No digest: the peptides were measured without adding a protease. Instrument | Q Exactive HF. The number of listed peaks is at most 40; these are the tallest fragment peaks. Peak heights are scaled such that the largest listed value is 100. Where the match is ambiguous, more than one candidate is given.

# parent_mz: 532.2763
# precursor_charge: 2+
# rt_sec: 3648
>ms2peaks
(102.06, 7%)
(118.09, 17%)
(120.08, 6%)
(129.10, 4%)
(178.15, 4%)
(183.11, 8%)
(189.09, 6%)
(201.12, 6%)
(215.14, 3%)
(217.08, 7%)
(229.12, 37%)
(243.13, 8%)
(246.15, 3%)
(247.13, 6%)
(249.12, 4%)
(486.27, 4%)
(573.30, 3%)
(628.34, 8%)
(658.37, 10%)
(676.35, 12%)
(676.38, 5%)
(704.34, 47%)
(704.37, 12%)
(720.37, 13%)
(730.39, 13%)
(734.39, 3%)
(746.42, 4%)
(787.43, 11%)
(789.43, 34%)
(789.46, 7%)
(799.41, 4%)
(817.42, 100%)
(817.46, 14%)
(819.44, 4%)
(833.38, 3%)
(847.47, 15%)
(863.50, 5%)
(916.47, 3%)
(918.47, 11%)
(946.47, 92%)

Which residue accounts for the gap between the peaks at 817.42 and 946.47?
They sit 129.05 apart, and that matches glutamate (E) (residue mass 129.04).

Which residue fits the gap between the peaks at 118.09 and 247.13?
The gap comes to 129.04. The residue that fits is glutamate (E), residue mass 129.04.

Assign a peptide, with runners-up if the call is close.
SELRSMLEV, 99%

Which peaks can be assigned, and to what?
{"817.42": "b7", "946.47": "b8", "704.34": "b6", "229.12": "y2-H2O", "789.43": "a7", "118.09": "y1", "847.47": "y7", "676.35": "a6", "918.47": "a8", "243.13": "internal-EL", "102.06": "immonium E", "217.08": "b2", "189.09": "a2", "247.13": "y2", "799.41": "b7-H2O", "486.27": "b4", "215.14": "internal-EL-CO", "734.39": "y6", "573.30": "b5"}

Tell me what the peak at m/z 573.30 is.
It is b5 at m/z 573.30: the first 5 residues (SELRS), charge 1+.

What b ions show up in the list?
b2, b4, b5, b6, b7 and b8.